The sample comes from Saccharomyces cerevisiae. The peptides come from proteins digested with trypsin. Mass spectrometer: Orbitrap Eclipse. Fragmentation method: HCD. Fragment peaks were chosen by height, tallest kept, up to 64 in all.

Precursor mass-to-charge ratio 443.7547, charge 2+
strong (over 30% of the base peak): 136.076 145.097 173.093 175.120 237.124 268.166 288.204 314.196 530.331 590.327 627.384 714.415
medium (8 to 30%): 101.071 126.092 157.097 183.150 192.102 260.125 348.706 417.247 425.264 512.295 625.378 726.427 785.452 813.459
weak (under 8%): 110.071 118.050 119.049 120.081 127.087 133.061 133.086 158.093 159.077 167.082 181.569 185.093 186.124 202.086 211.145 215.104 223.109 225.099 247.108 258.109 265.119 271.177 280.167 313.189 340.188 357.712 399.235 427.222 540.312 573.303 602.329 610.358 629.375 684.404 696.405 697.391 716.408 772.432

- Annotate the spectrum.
  * 175.120 = y1
* 288.204 = y2
* 417.247 = y3
* 530.331 = y4
* 627.384 = y5
* 314.196 = y5^2
* 714.415 = y6
* 357.712 = y6^2
* 785.452 = y7
* 173.093 = b2
* 260.125 = b3
* 158.093 = y1-NH3
* 271.177 = y2-NH3
* 399.235 = y3-H2O
* 610.358 = y5-NH3
* 696.405 = y6-H2O
* 697.391 = y6-NH3
* 348.706 = y6-H2O^2
* 145.097 = a2
* 157.097 = int SP-CO
* 159.077 = int AS
* 167.082 = int SP-H2O
* 183.150 = int PL-CO
* 185.093 = int SP
* 211.145 = int PL
* 340.188 = int PLE
* 427.222 = int SPLE

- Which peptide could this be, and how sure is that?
  TASPLELR (99%)

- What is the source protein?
  Flavoprotein-like protein YCP4 (YCP4, P25349), residues 177 to 184.

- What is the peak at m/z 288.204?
  m/z 288.204 is labelled y2, which refers to the last 2 residues (LR), charge 1+.

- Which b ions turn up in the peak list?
  b2 and b3.